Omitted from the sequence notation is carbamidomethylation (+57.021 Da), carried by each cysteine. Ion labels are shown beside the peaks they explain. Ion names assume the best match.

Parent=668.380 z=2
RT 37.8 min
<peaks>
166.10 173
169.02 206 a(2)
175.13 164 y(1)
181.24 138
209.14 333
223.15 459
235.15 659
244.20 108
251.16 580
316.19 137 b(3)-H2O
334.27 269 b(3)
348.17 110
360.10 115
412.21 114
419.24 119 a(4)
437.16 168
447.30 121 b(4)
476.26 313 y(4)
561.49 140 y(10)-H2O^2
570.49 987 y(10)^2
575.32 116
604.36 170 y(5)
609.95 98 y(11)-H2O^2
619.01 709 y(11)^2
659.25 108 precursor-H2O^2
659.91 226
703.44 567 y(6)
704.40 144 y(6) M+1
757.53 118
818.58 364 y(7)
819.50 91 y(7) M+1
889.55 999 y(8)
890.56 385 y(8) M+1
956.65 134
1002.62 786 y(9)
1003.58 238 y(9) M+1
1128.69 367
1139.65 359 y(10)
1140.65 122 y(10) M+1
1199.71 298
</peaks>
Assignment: VPHLADVKPFGR [very high, 99%]
Modifications: none | Molecular formula: C62H98N18O15 | Bonds covered: 9 of 11 | Protein match: Dihydroxy-acid dehydratase (ilvD, I7FCR6) | Position in protein: 316-327 | Organism: Mycolicibacterium smegmatis | Observed mass: 1334.745 Da | Residues whose order the peaks leave open: P9-G11

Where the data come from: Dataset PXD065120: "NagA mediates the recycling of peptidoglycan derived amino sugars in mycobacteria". Organism: Mycolicibacterium smegmatis. The sample: material: whole cells; medium: Middlebrook 7H9; time: mid-exponential phase (OD600 0.8); genotype: wild type. Digest: trypsin. The spectra were recorded on Orbitrap Fusion. Fragment masses are of low resolution, good to about 0.5 m/z.